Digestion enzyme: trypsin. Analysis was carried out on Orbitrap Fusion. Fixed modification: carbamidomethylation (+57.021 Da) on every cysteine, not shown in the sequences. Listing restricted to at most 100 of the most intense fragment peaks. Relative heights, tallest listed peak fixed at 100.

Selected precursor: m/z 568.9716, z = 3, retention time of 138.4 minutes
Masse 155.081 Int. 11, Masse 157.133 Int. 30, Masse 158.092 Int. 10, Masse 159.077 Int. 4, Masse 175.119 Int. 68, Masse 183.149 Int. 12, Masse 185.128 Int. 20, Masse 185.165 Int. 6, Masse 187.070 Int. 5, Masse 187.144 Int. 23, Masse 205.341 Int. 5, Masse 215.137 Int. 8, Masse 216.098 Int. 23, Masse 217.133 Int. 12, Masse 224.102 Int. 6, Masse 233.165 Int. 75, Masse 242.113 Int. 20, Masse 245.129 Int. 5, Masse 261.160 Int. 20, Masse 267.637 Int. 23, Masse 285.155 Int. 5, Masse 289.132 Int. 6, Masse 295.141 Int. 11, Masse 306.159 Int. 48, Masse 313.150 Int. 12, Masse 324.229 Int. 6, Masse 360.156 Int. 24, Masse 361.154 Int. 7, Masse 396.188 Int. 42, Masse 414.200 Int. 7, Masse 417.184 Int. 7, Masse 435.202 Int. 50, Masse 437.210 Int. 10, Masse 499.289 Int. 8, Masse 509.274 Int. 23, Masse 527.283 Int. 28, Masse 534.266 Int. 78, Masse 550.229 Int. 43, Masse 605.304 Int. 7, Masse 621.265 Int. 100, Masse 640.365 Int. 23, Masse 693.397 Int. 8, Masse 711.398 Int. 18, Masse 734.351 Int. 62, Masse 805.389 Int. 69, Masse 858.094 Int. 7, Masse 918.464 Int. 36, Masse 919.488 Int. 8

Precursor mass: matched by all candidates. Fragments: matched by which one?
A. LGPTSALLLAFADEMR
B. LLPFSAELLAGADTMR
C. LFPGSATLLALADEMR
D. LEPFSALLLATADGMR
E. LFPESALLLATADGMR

C (LFPGSATLLALADEMR). b and y ions that find a matching peak: 7 for A, 3 for B, 9 for C, 2 for D and 3 for E.

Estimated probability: 99%
Annotation:
y5: 621.265
a2: 233.165
y7: 805.389
y1: 175.119
y6: 734.351
y3: 435.202
y2: 306.159
y4: 550.229
y8: 918.464
int. LA-CO: 157.133
int. PGSATL: 527.283
int. GSA: 216.098
int. TL-CO: 187.144
b2: 261.160
int. LA: 185.128
int. PGS: 242.113
int. PGSA: 313.150
int. FP-CO: 217.133
int. PG: 155.081
y1-NH3: 158.092
int. TL: 215.137
int. PGSAT: 414.200
y2-NH3: 289.132
int. PGS-H2O: 224.102
int. FP: 245.129
int. AD: 187.070
int. SA: 159.077